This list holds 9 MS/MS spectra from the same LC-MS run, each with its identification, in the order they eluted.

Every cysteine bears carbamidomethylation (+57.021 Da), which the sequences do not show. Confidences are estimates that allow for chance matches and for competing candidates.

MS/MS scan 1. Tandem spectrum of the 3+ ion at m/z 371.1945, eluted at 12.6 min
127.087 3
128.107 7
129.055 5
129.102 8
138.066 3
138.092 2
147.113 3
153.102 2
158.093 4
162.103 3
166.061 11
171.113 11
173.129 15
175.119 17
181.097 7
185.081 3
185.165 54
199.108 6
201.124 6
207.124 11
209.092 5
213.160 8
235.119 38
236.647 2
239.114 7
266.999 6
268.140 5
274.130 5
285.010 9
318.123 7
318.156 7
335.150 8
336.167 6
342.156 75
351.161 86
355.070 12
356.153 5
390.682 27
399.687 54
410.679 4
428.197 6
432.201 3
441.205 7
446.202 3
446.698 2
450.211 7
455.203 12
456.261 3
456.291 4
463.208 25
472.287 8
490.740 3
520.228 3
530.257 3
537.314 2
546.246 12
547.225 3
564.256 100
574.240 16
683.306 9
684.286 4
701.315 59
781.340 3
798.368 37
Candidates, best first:
1. LVTPHTQCR | 0.99
Chemical formula: C46H78N16O14S
Precursor error: +1.1 ppm
Matched intensity: 81%
Protein's organism: Homo sapiens
Ions assigned: y1-NH3 (158.093), TP-CO internal (171.113), VT-CO internal (173.129), y1 (175.119), TP-H2O internal (181.097), a2 (185.165), TP internal (199.108), VT internal (201.124), PH-CO internal (207.124), b2 (213.160), PH internal (235.119), HT internal (239.114), y2-NH3 (318.123), TPH-H2O internal (318.156), y2 (335.150), TPH internal (336.167), y5-H2O^2 (342.156), y5^2 (351.161), y6-H2O^2 (390.682), y6^2 (399.687), y7-H2O^2 (441.205), y7^2 (450.211), y3 (463.208), y8-H2O^2 (490.740), y4-H2O (546.246), y4-NH3 (547.225), y4 (564.256), y5-H2O (683.306), y5-NH3 (684.286), y5 (701.315), y6-NH3 (781.340), y6 (798.368)

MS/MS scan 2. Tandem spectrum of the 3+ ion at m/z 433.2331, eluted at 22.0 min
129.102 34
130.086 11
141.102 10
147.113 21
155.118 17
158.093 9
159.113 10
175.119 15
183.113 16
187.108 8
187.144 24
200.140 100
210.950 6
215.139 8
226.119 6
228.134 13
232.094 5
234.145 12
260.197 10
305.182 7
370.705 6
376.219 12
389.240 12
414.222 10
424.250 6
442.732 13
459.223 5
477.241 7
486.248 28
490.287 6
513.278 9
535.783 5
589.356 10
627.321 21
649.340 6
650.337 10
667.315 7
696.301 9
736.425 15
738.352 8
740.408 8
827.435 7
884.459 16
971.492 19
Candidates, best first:
1. NIVSGSLNHAASK | 0.99
Chemical formula: C54H92N18O19
Precursor error: -0.9 ppm
Matched intensity: 64%
Protein's organism: Homo sapiens
Ions assigned: y1-H2O (129.102), y1-NH3 (130.086), y1 (147.113), VS-CO internal (159.113), VS internal (187.108), a2 (200.140), b2 (228.134), SGS internal (232.094), y2 (234.145), y3 (305.182), y7^2 (370.705), y4 (376.219), y8^2 (414.222), y9^2 (442.732), y10-H2O^2 (477.241), y10^2 (486.248), y5 (513.278), y11^2 (535.783), y6 (627.321), y7 (740.408), y8 (827.435), y9 (884.459), y10 (971.492)

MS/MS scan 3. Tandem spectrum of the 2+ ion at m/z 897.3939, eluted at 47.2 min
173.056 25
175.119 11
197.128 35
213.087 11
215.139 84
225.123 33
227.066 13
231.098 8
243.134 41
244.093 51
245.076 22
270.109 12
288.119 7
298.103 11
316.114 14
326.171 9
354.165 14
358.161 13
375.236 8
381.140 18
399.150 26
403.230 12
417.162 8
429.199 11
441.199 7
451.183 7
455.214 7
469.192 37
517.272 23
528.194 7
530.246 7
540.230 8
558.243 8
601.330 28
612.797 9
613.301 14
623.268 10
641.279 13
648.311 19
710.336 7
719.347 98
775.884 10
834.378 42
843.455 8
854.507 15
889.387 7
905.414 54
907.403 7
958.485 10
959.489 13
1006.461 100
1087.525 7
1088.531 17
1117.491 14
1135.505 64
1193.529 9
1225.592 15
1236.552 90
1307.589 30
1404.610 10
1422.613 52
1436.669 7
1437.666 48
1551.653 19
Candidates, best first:
1. ELEDATETADAMNREV | 0.99
Chemical formula: C71H116N20O32S
Precursor error: -2.9 ppm
Matched intensity: 69%
Protein's organism: Homo sapiens
Ions assigned: TE-H2O internal (213.087), a2 (215.139), b2-H2O (225.123), ED-H2O internal (227.066), TE internal (231.098), b2 (243.134), ED internal (245.076), DAT-H2O internal (270.109), DAT internal (288.119), EDA-H2O internal (298.103), EDA internal (316.114), b3-H2O (354.165), LED internal (358.161), y3 (403.230), EDAT internal (417.162), LEDA internal (429.199), b4-H2O (469.192), y4 (517.272), a5 (530.246), b5-H2O (540.230), b5 (558.243), b6-H2O (641.279), y5 (648.311), y6 (719.347), y7 (834.378), y8 (905.414), y9 (1006.461), y10-H2O (1117.491), y10 (1135.505), y11 (1236.552), y12 (1307.589), y13-H2O (1404.610), y13 (1422.613), y14 (1551.653)

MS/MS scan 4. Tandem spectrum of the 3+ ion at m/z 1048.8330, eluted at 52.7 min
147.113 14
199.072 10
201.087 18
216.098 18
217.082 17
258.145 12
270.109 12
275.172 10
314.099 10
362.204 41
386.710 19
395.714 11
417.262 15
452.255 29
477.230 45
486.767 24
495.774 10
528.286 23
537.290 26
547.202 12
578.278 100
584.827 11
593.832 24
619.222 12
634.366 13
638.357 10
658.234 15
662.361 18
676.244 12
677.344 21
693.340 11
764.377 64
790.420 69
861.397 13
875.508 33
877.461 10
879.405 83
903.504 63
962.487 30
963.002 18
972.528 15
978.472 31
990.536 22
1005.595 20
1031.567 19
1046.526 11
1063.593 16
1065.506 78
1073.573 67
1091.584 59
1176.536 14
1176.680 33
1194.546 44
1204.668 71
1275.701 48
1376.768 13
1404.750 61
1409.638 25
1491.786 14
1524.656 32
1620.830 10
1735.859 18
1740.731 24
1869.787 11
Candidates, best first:
1. RLFSGTQISTIAESEDSQESVDSVTDSQK | 0.99
Chemical formula: C129H210N36O55
Precursor error: +0.9 ppm
Matched intensity: 86%
Ions assigned: y1 (147.113), ES-H2O internal (199.072), AE internal (201.087), SQ internal (216.098), ES internal (217.082), y2-NH3 (258.145), y2 (275.172), y3 (362.204), b7-H2O^2 (386.710), b7^2 (395.714), b3 (417.262), b8^2 (452.255), y4 (477.230), b9-H2O^2 (486.767), b9^2 (495.774), b10-H2O^2 (537.290), y5 (578.278), b11-H2O^2 (593.832), a6 (634.366), b12^2 (638.357), b6 (662.361), y6 (677.344), y7 (764.377), b7 (790.420), y8-H2O (861.397), a8 (875.508), y8 (879.405), b8 (903.504), b9-H2O (972.528), y9 (978.472), b9 (990.536), a10 (1063.593), y10 (1065.506), b10-H2O (1073.573), b10 (1091.584), y11-H2O (1176.536), a11 (1176.680), y11 (1194.546), b11 (1204.668), b12 (1275.701), b13 (1404.750), y13 (1409.638), b14 (1491.786), y14 (1524.656), b15 (1620.830), b16 (1735.859), y16 (1740.731), y17 (1869.787)

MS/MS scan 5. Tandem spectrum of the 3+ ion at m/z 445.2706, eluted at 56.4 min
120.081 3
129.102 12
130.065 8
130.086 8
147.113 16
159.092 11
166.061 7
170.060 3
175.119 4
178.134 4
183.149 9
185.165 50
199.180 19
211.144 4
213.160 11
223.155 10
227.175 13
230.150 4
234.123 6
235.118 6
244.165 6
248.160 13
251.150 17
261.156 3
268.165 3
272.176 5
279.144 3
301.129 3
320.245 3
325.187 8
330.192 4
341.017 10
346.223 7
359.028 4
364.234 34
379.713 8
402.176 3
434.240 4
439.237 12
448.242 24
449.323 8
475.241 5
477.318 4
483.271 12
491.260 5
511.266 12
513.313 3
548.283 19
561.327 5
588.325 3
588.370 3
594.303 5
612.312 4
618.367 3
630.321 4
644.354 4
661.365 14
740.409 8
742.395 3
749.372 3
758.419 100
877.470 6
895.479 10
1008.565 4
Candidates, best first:
1. VLLLHPLGGWTK | 0.99
Chemical formula: C65H104N16O14
Precursor error: -1.4 ppm
Matched intensity: 78%
Ions assigned: y1-H2O (129.102), y1-NH3 (130.086), y1 (147.113), Imm-W (159.092), PL-CO internal (183.149), a2 (185.165), LL-CO internal (199.180), PL internal (211.144), b2 (213.160), LH-CO internal (223.155), LL internal (227.175), y2-H2O (230.150), HP internal (235.118), y2 (248.160), LH internal (251.150), PLG internal (268.165), GGW internal (301.129), PLGG internal (325.187), LLH internal (364.234), y7^2 (379.713), GGWT internal (402.176), y3 (434.240), y8-H2O^2 (439.237), y8^2 (448.242), LLLH internal (477.318), y4 (491.260), PLGGW internal (511.266), y5 (548.283), y10^2 (561.327), PLGGWT internal (612.312), y6 (661.365), y7-H2O (740.409), y7 (758.419), y8-H2O (877.470), y8 (895.479), y9 (1008.565)

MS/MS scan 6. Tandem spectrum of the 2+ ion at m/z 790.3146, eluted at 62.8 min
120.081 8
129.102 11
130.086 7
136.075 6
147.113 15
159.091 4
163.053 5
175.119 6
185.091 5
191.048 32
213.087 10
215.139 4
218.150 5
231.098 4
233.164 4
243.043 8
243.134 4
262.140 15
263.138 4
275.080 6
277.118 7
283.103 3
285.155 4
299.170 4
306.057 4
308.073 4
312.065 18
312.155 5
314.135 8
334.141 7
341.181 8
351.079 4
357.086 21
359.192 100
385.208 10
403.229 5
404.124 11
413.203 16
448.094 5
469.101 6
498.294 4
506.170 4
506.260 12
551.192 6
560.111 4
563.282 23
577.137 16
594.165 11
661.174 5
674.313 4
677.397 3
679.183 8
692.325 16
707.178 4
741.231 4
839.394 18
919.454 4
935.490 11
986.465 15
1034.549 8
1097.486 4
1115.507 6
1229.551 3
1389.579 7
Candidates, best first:
1. (carb)-M(ox)CNEFFEGFPDK | 0.99
Chemical formula: C69H94N16O23S2
Precursor error: +1.7 ppm
Matched intensity: 66%
Protein's organism: Homo sapiens
Ions assigned: Imm-F (120.081), y1-H2O (129.102), y1-NH3 (130.086), y1 (147.113), a1 (163.053), PD-CO internal (185.091), b1 (191.048), PD internal (213.087), y2 (262.140), CN internal (275.080), EF internal (277.118), FEG internal (334.141), y3-H2O (341.181), b2 (351.079), y3 (359.192), CNE internal (404.124), b3-NH3 (448.094), y4 (506.260), CNEF internal (551.192), y5 (563.282), b4-NH3 (577.137), b4 (594.165), y6-H2O (674.313), y6 (692.325), b5 (741.231), y7 (839.394), y8 (986.465), y9-H2O (1097.486), y9 (1115.507), y10 (1229.551), y11 (1389.579)

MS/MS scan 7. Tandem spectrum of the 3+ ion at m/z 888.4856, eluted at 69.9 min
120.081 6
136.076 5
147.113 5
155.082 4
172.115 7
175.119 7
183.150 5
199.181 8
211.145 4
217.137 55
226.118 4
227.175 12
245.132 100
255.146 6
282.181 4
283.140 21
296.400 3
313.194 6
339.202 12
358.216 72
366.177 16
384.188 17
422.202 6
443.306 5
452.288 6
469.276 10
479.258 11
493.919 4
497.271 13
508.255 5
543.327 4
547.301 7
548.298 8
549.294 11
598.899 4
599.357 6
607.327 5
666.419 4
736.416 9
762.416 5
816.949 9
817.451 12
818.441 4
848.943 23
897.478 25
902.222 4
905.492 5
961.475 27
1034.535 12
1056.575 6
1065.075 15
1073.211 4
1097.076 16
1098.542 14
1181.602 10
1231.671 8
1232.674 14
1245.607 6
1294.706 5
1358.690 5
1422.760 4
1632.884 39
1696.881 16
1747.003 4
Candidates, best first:
1. MILIPGQTLPLQLFHPQEVSM(ox)VR | 0.99
Chemical formula: C121H199N31O32S2
Precursor error: +0.4 ppm
Matched intensity: 78%
Protein's organism: Homo sapiens
Ions assigned: Imm-F (120.081), PG internal (155.082), y1 (175.119), IP-CO internal (183.150), IL-CO internal (199.181), IP internal (211.145), a2 (217.137), PQ internal (226.118), IL internal (227.175), b2 (245.132), PGQ internal (283.140), PLQ internal (339.202), b3 (358.216), PGQT internal (384.188), LPLQ internal (452.288), PGQTL internal (497.271), y4 (508.255), y5-CH4SO (543.327), PLQLF internal (599.357), y5 (607.327), b7-NH3 (736.416), y14-CH4SO^2 (816.949), y14-CH4SO^2 iso1 (817.451), y14^2 (848.943), y8-CH4SO (897.478), y15^2 (905.492), y8 (961.475), y9-CH4SO (1034.535), y19-CH4SO^2 (1065.075), y19^2 (1097.076), y9 (1098.542), y10-CH4SO (1181.602), y10 (1245.607), y11 (1358.690), y12-CH4SO (1422.760), y14-CH4SO (1632.884), y14 (1696.881)

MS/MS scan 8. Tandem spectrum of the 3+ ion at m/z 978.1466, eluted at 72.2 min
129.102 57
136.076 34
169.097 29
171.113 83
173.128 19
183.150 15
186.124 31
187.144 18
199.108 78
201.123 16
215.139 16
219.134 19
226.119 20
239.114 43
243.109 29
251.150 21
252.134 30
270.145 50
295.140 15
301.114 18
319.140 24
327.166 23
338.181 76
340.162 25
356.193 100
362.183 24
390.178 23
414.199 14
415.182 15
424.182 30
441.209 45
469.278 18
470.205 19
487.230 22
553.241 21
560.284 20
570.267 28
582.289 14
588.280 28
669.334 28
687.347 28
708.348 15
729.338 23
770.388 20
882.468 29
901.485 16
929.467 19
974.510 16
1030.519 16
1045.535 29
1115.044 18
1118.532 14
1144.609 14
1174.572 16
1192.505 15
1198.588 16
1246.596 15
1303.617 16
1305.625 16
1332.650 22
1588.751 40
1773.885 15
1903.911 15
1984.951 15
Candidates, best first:
1. TPAGNFVTLEEGKGDLEEYGQDLLHTV | 0.99
Chemical formula: C129H198N32O46
Precursor error: +1.4 ppm
Matched intensity: 75%
Protein's organism: Homo sapiens
Ions assigned: Imm-Y (136.076), PA internal (169.097), a2 (171.113), GK internal (186.124), TL-CO internal (187.144), b2 (199.108), y2-H2O (201.123), TL internal (215.139), y2 (219.134), PAG internal (226.119), HT internal (239.114), AGN internal (243.109), LH internal (251.150), b3-H2O (252.134), b3 (270.145), GQD internal (301.114), GNF internal (319.140), b4 (327.166), y3-H2O (338.181), PAGN internal (340.162), y3 (356.193), AGNF internal (390.178), GQDL internal (414.199), GDLE internal (415.182), b5-NH3 (424.182), b5 (441.209), y4 (469.278), PAGNF internal (487.230), a6 (560.284), b6-H2O (570.267), b6 (588.280), b7-H2O (669.334), b7 (687.347), b8-H2O (770.388), y8 (882.468), b9 (901.485), b10 (1030.519), y9 (1045.535), b21^2 (1118.532), y10 (1174.572), y11 (1303.617), y14 (1588.751)

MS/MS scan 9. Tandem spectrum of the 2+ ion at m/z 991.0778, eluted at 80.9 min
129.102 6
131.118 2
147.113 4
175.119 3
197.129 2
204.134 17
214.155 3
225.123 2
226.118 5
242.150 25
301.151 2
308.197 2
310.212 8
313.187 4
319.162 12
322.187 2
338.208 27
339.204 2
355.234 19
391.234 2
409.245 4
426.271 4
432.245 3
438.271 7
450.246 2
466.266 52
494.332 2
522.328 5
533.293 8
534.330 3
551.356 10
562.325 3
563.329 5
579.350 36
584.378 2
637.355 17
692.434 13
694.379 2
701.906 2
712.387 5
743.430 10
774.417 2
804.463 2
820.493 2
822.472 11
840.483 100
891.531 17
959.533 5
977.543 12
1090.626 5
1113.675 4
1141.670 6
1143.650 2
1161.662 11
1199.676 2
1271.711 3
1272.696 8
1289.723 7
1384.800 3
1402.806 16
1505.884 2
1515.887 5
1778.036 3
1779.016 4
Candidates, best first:
1. (pyro)-QLLQILQALHPPLTIDGK | 0.99
Chemical formula: C92H153N23O25
Precursor error: +0.1 ppm
Matched intensity: 92%
Protein's organism: Homo sapiens
Ions assigned: y1-H2O (129.102), y1 (147.113), a2 (197.129), y2 (204.134), LQ-CO internal (214.155), b2 (225.123), LQ internal (242.150), y3-H2O (301.151), PPL internal (308.197), a3 (310.212), LQA internal (313.187), y3 (319.162), ALH internal (322.187), b3 (338.208), LLQ internal (355.234), PPLT internal (409.245), ILQA internal (426.271), y4 (432.245), a4 (438.271), QALH internal (450.246), b4 (466.266), PPLTI internal (522.328), y5 (533.293), a5 (551.356), b5-NH3 (562.325), b5 (579.350), PPLTID internal (637.355), b6 (692.434), y13^2 (701.906), y7 (743.430), b7 (820.493), y15^2 (822.472), y8 (840.483), b8 (891.531), y9-H2O (959.533), y9 (977.543), y10 (1090.626), a10 (1113.675), b10 (1141.670), y11-H2O (1143.650), y11 (1161.662), y12-H2O (1271.711), y12-NH3 (1272.696), y12 (1289.723), y13-H2O (1384.800), y13 (1402.806), y14 (1515.887), b16 (1778.036)

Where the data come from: Sample origin: Homo sapiens. Experimental condition: clinical group: histologically normal; time: adult; material: CD4+ T cells; extract: basic reversed-phase peptide fractionation; method: basic reversed-phase fractionation, LTQ Orbitrap Elite; fraction: 04. Peptides were fragmented with HCD.